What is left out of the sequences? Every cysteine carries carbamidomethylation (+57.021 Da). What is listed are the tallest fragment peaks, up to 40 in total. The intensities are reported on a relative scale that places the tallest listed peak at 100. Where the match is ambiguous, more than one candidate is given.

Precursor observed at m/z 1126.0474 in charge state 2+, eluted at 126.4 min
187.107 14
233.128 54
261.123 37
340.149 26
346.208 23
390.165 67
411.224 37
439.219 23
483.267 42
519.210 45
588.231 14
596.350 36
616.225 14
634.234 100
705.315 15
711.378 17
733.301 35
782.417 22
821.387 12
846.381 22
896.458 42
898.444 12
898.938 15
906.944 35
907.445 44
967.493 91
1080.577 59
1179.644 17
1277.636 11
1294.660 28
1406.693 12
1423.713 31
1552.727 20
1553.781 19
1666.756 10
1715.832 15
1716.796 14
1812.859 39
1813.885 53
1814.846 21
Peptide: (-17.03)-QLDVPYEEDVIANADIHAQK - near certain
Calculated mass: 2250.0804 Da
Precursor mass error: -0.1 ppm
Bonds covered: 13 of 19
Species: Bdellovibrio bacteriovorus
Precursor neutral mass: 2250.080 Da
Fragment assignments: internal PYEED at 634.234, y9 at 967.493, internal PYE at 390.165, y10 at 1080.577, internal PY-CO at 233.128, internal PYEE at 519.210, y16²⁺ iso1 at 907.445, y4 at 483.267, y8 at 896.458, y16 at 1812.859, a4 at 411.224, internal PY at 261.123, y5 at 596.350, internal PYEEDV at 733.301, y16²⁺ at 906.944, y13 at 1423.713, b3 at 340.149, y3 at 346.208, b4 at 439.219, y7 at 782.417, y6 at 711.378, y11 at 1179.644, y15 at 1715.832, y13-NH3 at 1406.693, y12-NH3 at 1277.636

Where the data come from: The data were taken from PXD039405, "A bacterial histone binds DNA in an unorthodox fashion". Recorded for this sample: organism: Bdellovibrio bacteriovorus; material: cells; extract: whole cell extract; method: Q Exactive, HCD, 120 min gradient. The protein sample was treated with trypsin for digestion. The method of fragmentation was HCD.